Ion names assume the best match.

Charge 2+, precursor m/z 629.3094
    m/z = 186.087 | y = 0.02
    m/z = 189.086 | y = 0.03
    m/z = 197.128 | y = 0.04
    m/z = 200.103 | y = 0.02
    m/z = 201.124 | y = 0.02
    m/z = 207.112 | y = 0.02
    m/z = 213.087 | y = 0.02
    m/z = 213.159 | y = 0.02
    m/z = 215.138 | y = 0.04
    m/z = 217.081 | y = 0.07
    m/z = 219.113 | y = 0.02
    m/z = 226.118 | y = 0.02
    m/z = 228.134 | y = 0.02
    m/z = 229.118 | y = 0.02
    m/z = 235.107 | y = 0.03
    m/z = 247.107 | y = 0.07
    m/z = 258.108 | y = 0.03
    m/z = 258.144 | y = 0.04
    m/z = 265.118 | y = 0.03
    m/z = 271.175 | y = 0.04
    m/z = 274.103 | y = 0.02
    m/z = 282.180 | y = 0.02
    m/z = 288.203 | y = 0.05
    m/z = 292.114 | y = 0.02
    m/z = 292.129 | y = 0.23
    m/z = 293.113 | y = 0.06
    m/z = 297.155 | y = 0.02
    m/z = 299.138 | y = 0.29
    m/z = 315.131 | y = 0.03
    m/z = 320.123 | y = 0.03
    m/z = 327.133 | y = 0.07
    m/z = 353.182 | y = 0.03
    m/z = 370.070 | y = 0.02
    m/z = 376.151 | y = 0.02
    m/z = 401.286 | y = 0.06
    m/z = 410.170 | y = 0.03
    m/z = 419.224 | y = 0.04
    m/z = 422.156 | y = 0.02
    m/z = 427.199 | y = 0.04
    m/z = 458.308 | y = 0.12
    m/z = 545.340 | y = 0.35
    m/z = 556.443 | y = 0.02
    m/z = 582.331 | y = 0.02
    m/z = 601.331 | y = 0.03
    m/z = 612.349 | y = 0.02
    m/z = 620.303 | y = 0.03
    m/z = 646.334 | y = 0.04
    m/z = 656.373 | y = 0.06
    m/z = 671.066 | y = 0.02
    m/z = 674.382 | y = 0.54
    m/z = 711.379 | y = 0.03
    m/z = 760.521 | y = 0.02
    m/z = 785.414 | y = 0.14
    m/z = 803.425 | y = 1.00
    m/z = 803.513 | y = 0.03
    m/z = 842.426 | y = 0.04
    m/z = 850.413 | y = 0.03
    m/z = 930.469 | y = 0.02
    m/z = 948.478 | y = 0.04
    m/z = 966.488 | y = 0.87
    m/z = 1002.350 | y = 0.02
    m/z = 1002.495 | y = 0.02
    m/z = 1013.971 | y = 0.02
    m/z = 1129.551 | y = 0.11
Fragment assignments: 288.203 [y(2)+] | 401.286 [y(3)+] | 458.308 [y(4)+] | 545.340 [y(5)+] | 674.382 [y(6)+] | 803.425 [y(7)+] | 966.488 [y(8)+] | 1129.551 [y(9)+] | 292.129 [b(3)+] | 271.175 [y(2)-NH3+] | 656.373 [y(6)-H2O+] | 785.414 [y(7)-H2O+] | 948.478 [y(8)-H2O+] | 620.303 [p-H2O++] | 189.086 [internal ES-CO] | 207.112 [internal AY-CO] | 217.081 [internal ES] | 235.107 [internal AY] | 258.144 [internal SGL] | 265.118 [internal YE-CO] | 274.103 [internal ESG] | 293.113 [internal YE] | 299.138 [internal YY-CO] | 327.133 [internal YY] | 422.156 [internal YEE]
Peptide matches:
1) GAYYEESGLLR	99%
Mods: none
Calculated mass: 1256.6037 Da
Mass error: +0.4 ppm
Bonds covered: 8 of 10
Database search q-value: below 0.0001
Source protein: Glucose-6-phosphate 1-dehydrogenase (zwf, Q8KBB6)
Position in protein: 235-245
Taxon: Chlorobaculum tepidum
Neutral mass: 1256.604 Da

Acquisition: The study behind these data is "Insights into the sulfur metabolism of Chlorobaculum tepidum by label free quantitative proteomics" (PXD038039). The material is from Chlorobaculum tepidum TLS. The sample: material: whole cell lysate; time: 40 hours post incubation. The peptides result from digestion with trypsin. Acquired with HCD fragmentation.